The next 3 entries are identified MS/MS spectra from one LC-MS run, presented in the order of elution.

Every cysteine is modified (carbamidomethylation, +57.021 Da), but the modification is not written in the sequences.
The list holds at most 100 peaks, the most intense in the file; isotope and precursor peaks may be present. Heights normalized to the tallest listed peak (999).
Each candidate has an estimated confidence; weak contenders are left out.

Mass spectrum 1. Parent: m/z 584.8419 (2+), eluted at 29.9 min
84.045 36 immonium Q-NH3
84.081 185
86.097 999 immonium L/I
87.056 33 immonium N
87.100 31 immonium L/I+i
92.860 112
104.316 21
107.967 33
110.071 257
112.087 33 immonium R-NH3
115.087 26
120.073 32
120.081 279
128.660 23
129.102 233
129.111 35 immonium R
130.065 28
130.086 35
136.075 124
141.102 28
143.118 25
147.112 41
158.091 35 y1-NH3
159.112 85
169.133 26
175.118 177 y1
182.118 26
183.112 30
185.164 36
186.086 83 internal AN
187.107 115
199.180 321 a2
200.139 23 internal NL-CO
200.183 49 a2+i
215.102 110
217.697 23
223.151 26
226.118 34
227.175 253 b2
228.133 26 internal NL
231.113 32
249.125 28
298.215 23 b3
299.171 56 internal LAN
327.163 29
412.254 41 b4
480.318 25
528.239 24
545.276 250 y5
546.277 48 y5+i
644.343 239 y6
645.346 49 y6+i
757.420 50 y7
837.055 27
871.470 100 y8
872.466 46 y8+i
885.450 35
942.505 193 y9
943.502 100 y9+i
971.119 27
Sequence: LLANLVGNAQR
Confidence: almost certain, 99%
Alternatives: none in contention
Molecular formula: C50H89N17O15; Calculated monoisotopic mass: 1167.6724 Da

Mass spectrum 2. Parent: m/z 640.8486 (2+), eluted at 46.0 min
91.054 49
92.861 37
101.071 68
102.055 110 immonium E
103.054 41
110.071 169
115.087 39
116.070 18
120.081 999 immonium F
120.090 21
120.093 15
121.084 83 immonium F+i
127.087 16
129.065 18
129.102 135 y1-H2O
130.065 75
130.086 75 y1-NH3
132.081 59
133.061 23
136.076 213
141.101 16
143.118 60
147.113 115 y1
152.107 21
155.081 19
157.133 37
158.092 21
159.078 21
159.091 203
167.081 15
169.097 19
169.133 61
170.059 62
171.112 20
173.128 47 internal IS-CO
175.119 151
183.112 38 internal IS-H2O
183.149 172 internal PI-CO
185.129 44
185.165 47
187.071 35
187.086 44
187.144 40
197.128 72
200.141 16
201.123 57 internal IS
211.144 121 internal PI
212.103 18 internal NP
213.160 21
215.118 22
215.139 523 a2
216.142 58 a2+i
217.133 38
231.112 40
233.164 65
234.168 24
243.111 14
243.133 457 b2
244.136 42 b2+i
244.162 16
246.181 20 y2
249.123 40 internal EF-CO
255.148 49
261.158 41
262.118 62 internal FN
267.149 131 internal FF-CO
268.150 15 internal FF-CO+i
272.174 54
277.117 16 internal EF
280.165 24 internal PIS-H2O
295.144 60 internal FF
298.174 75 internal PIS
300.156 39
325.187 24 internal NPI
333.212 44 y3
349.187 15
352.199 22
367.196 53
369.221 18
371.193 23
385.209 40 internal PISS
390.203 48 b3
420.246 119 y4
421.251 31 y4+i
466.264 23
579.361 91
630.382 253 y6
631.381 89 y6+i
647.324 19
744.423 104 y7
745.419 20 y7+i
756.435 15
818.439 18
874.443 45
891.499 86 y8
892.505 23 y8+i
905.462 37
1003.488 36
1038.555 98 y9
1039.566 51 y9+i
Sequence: LEFFNPISSVK
Confidence: almost certain, 99%
Alternatives: none in contention
Molecular formula: C61H93N13O17; Calculated monoisotopic mass: 1279.6812 Da

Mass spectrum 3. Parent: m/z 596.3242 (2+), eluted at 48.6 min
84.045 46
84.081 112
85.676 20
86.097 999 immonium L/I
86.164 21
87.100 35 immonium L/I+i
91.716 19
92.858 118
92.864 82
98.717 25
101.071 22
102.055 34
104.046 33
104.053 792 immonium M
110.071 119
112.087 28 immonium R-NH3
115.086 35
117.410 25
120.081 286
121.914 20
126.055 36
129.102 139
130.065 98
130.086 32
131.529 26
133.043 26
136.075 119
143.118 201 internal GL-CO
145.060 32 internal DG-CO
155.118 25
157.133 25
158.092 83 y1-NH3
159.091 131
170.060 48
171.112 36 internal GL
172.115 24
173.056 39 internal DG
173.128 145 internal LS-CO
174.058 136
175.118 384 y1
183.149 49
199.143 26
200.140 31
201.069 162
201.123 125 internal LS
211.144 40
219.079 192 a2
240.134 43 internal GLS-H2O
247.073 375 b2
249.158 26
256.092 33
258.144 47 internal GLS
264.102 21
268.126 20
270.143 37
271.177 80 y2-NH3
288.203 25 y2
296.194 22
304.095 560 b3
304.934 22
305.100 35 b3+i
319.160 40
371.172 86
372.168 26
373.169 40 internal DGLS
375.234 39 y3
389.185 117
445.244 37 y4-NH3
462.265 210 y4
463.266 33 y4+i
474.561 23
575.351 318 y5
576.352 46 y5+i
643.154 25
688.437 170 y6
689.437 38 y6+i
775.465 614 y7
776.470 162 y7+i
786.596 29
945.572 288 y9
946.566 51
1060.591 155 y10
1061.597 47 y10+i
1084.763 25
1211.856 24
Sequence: MDGLSLISSLR
Confidence: almost certain, 99%
Alternatives: none in contention
Molecular formula: C50H90N14O17S; Calculated monoisotopic mass: 1190.6329 Da

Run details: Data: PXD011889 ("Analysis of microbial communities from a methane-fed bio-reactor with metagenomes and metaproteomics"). Digestion was done with trypsin. Instrument: Q Exactive Plus, HCD.